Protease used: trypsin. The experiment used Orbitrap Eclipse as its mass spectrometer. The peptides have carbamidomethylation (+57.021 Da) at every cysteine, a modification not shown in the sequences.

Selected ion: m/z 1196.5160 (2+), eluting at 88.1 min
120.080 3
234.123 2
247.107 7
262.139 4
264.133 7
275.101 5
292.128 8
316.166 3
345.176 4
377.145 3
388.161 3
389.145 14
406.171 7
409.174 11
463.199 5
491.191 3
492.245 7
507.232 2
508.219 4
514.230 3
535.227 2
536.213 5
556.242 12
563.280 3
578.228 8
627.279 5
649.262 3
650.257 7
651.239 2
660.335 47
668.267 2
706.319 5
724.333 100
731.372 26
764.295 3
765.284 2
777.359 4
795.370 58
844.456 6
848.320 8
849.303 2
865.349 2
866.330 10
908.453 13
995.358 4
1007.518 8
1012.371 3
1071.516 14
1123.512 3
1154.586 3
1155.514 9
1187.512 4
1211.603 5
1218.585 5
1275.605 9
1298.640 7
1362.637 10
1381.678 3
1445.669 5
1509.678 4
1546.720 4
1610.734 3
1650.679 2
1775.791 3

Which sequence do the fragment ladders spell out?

Precursor record: m/z 1196.5160 | charge 2+ | neutral mass 2391.017 Da.

In the y series, reading runs from the C-terminus and begins at water plus a proton (19.018):
y2 262.139: +243.121 = a gap that may be D + K, or R + S (this step gives no order)
y3 409.174: +147.035 = M(+15.99)
y4 556.242: +147.068 = F
y5 627.279: +71.037 = A
y6 724.333: +97.054 = P
y7 795.370: +71.037 = A
y8 908.453: +113.083 = L/I
y9 1071.516: +163.063 = Y
y10 1218.585: +147.069 = F
y11 1275.605: +57.020 = G
y12 1362.637: +87.032 = S
y13 1509.678: +147.041 = M(+15.99)
y14 1610.734: +101.056 = T
Gap between the last y ion and the whole peptide (MH+): 781.29 = a gap of unknown composition

Here is the b series, read from the N-terminus and starting from a proton (1.007):
b2 292.128: +291.121 = a gap that may be Q + Y (this step gives no order)
b3 406.171: +114.043 = N
b5 668.267: +262.096 = a gap that may be D + F, or M + M (this step gives no order)

The complement of y 1610.734 lies 114.03 from b 668.267: N

Result: [291.121 Da]N[262.096 Da]NTM[Oxidation]SGFYLAPAFM[Oxidation][243.121 Da], incomplete where a mass is shown. L stands for leucine or isoleucine, which have the same mass.

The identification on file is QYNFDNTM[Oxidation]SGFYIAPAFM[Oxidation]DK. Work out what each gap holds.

291.121 Da is QY, whose residues add up to 291.122.
262.096 Da is FD, whose residues add up to 262.095.
243.121 Da is DK, whose residues add up to 243.122.
Calculated mass 2391.019 Da; observed 2391.017 Da.

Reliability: firm
Explained peaks: {"y2 +DK": 262.139, "y3 +M[Oxidation]": 409.174, "y4 +F": 556.242, "y5 +A": 627.279, "y6 +P": 724.333, "y7 +A": 795.370, "y8 +I": 908.453, "y9 +Y": 1071.516, "y10 +F": 1218.585, "y11 +G": 1275.605, "y12 +S": 1362.637, "y13 +M[Oxidation]": 1509.678, "y14 +T": 1610.734, "b2 +QY": 292.128, "b3 +N": 406.171, "b5 +FD": 668.267, "y3-64": 345.176, "y4-64": 492.245, "y5-64": 563.280, "y6-64": 660.335, "y6-18": 706.319, "y7-64": 731.372, "y7-18": 777.359, "y8-64": 844.456, "y9-64": 1007.518, "y10-64": 1154.586, "y11-64": 1211.603, "y12-64": 1298.640, "y13-64": 1445.669, "y14-64": 1546.720, "y16-64": 1775.791, "b2-17": 275.101, "b3-18": 388.161, "b3-17": 389.145, "b4-18": 535.227, "b4-17": 536.213, "b5-18": 650.257, "b5-17": 651.239, "b6-18": 764.295, "b6-17": 765.284, "b7-18": 865.349, "b7-17": 866.330, "b14-18": 1650.679, "a2": 264.133, "precursor-18^2": 1187.512, "internal PAF": 316.166, "internal NFD": 377.145, "internal PAFM[Oxidation]": 463.199, "internal NFDN": 491.191, "internal PAFM[Oxidation]D": 578.228, "F immonium": 120.080}